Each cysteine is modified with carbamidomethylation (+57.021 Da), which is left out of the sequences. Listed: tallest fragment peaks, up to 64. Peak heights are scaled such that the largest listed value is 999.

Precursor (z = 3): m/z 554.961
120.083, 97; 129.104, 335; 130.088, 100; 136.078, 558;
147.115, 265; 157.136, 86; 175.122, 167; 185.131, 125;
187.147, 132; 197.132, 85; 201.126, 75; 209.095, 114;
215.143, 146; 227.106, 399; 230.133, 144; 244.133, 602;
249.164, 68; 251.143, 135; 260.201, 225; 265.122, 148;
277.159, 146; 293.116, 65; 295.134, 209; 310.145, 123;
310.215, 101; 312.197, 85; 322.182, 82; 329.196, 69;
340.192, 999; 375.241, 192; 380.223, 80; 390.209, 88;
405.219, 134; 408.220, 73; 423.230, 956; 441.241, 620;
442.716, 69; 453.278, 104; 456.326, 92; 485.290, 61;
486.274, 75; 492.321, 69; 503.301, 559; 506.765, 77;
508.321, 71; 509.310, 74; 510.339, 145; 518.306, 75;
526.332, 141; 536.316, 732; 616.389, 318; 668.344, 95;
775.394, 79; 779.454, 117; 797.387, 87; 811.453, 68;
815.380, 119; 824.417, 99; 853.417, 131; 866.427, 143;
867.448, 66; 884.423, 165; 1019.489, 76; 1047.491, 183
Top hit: IDRPGEESYIQTVR [firm, 99%]
Elemental formula: C71H115N21O25
Monoisotopic mass: 1661.8373 Da
Intensity explained: 25%
Bond coverage: 8 of 13
From protein: DNA-binding response regulator (ykoG, A0A1D2KQA7)
Position in protein: 206-219
Organism: Brochothrix thermosphacta
Residues whose order the peaks leave open: D2-E6, T12-V13
Marked peaks:
120.083, 97 [unknown]; 129.104, 335 [unknown]; 130.088, 100 [unknown]; 136.078, 558 [imm Y];
147.115, 265 [unknown]; 157.136, 86 [unknown]; 175.122, 167 [y1]; 185.131, 125 [unknown];
187.147, 132 [unknown]; 197.132, 85 [unknown]; 201.126, 75 [a2]; 209.095, 114 [unknown];
215.143, 146 [unknown]; 227.106, 399 [unknown]; 230.133, 144 [unknown]; 244.133, 602 [unknown];
249.164, 68 [unknown]; 251.143, 135 [unknown]; 260.201, 225 [unknown]; 265.122, 148 [unknown];
277.159, 146 [unknown]; 293.116, 65 [unknown]; 295.134, 209 [unknown]; 310.145, 123 [unknown];
310.215, 101 [unknown]; 312.197, 85 [unknown]; 322.182, 82 [unknown]; 329.196, 69 [unknown];
340.192, 999 [unknown]; 375.241, 192 [y3]; 380.223, 80 [unknown]; 390.209, 88 [unknown];
405.219, 134 [int YIQ]; 408.220, 73 [unknown]; 423.230, 956 [unknown]; 441.241, 620 [unknown];
442.716, 69 [b8^2]; 453.278, 104 [unknown]; 456.326, 92 [unknown]; 485.290, 61 [y4-H2O];
486.274, 75 [y4-NH3]; 492.321, 69 [unknown]; 503.301, 559 [y4]; 506.765, 77 [unknown];
508.321, 71 [unknown]; 509.310, 74 [unknown]; 510.339, 145 [unknown]; 518.306, 75 [unknown];
526.332, 141 [unknown]; 536.316, 732 [unknown]; 616.389, 318 [y5]; 668.344, 95 [b6];
775.394, 79 [y13^2]; 779.454, 117 [y6]; 797.387, 87 [b7]; 811.453, 68 [unknown];
815.380, 119 [unknown]; 824.417, 99 [unknown]; 853.417, 131 [unknown]; 866.427, 143 [unknown];
867.448, 66 [unknown]; 884.423, 165 [b8]; 1019.489, 76 [a9]; 1047.491, 183 [b9]

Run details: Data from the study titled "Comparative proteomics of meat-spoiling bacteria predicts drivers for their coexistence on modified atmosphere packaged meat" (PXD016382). The sample: material: bacterial cells; medium: meat simulation medium; time: exponential growth phase. Digestion: trypsin. Tandem mass spectra were obtained on Q Exactive HF-X by means of HCD fragmentation.